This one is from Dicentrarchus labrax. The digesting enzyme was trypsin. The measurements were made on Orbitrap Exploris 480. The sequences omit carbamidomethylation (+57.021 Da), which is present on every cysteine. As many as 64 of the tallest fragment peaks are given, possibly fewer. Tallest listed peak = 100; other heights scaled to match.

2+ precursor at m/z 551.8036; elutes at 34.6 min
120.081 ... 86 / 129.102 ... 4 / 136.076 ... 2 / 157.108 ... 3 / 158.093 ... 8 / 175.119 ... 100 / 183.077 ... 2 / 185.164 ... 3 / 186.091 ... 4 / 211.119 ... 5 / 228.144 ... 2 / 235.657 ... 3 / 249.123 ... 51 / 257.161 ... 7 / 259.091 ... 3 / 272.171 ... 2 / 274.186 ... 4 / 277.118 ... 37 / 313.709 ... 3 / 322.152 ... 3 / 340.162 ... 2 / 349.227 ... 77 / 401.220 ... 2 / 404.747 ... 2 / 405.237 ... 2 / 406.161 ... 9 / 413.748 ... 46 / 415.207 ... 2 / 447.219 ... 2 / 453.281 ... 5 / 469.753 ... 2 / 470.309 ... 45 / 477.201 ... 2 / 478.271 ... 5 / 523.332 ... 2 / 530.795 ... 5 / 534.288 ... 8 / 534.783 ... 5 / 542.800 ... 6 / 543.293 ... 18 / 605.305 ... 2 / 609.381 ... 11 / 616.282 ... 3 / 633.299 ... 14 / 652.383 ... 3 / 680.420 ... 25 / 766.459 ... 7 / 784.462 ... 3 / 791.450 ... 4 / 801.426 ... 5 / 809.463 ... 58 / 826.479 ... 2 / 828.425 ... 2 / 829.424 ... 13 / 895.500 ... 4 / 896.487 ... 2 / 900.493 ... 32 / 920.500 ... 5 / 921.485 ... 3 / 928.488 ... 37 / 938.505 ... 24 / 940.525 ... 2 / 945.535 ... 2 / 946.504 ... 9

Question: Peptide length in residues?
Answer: It has 9 residues.

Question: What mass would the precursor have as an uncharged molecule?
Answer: The m/z less the proton mass (1.00728), all multiplied by 2, is 1101.593 Da.

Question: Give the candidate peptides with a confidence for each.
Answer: FEEARPVVR (prob. 0.99)

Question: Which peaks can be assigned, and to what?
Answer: 120.081 (imm. F), 157.108 (y1-H2O), 158.093 (y1-NH3), 175.119 (y1), 228.144 (int AR), 235.657 (y4 2+), 249.123 (a2), 257.161 (y2-NH3), 259.091 (int EE), 274.186 (y2), 277.118 (b2), 313.709 (y5 2+), 349.227 (y6 2+), 404.747 (y7-H2O 2+), 405.237 (y7-NH3 2+), 406.161 (b3), 413.748 (y7 2+), 453.281 (y4-NH3), 469.753 (y8-NH3 2+), 470.309 (y4), 477.201 (b4), 478.271 (y8 2+), 542.800 (parent-H2O 2+), 543.293 (parent-NH3 2+), 605.305 (a5), 609.381 (y5-NH3), 633.299 (b5), 680.420 (y6-NH3), 801.426 (a7), 809.463 (y7-NH3), 826.479 (y7), 829.424 (b7), 900.493 (a8), 928.488 (b8), 938.505 (y8-NH3)

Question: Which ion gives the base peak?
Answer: The ion at m/z 175.119 is y1, corresponding to the last residue (R), charge 1+.

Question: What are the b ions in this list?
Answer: b2, b3, b4, b5, b7 and b8.

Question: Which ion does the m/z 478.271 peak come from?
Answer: m/z 478.271: y8 2+, the last 8 residues (EEARPVVR), charge 2+.